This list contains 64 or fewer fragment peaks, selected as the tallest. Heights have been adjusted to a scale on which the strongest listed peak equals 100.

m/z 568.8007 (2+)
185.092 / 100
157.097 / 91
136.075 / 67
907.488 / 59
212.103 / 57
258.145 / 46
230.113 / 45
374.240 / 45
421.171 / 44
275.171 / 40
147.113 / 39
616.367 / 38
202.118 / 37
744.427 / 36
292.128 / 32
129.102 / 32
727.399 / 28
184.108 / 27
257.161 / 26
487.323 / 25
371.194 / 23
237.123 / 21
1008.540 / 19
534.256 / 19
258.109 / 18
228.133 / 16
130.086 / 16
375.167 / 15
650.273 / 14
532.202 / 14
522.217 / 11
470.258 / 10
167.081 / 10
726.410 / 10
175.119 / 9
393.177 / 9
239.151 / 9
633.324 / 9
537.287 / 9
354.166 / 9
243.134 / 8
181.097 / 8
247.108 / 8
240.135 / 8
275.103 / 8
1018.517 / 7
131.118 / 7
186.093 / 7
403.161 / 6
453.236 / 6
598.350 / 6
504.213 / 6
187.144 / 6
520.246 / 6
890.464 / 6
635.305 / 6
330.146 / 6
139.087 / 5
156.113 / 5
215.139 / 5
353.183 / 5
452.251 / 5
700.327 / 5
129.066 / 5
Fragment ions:
147.113: y1
275.171: y2
374.240: y3
487.323: y4
616.367: y5
744.427: y6
907.488: y7
1008.540: y8
129.066: b1
230.113: b2
393.177: b3
650.273: b5
129.102: y1-H2O
130.086: y1-NH3
257.161: y2-H2O
258.145: y2-NH3
598.350: y5-H2O
726.410: y6-H2O
727.399: y6-NH3
890.464: y7-NH3
212.103: b2-H2O
375.167: b3-H2O
504.213: b4-NH3
202.118: a2
215.139: int. EI-CO
228.133: int. VQ
243.134: int. EI
258.109: int. QE
292.128: int. YQ
353.183: int. QEI-H2O
371.194: int. QEI
403.161: int. YQE-H2O
421.171: int. YQE
470.258: int. QEIV
522.217: int. TYQE
534.256: int. YQEI
136.075: Y immonium
Candidate sequences:
#1 [+57.0215]-ATYQEIVQK (confidence 90%)
Molecular formula: C50H81N13O17 | Calculated mass: 1135.5873 Da | Error: -0.4 ppm | Matched intensity: 69% | Bonds covered: 8 of 8 | Protein: Histone-like nucleoid-structuring protein HNS-like: transcriptional regulator (stpA, Q1LH27) | Protein positions: 2-10 | Species: Cupriavidus metallidurans | Measured neutral mass: 1135.587 Da | Stretches of unproven order: none

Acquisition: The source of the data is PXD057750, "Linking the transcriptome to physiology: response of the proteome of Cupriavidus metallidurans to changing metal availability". The sample was sourced from Cupriavidus metallidurans CH34. Protein cleavage by trypsin. The mass spectrometer used was Orbitrap Exploris 480, with HCD as the fragmentation method.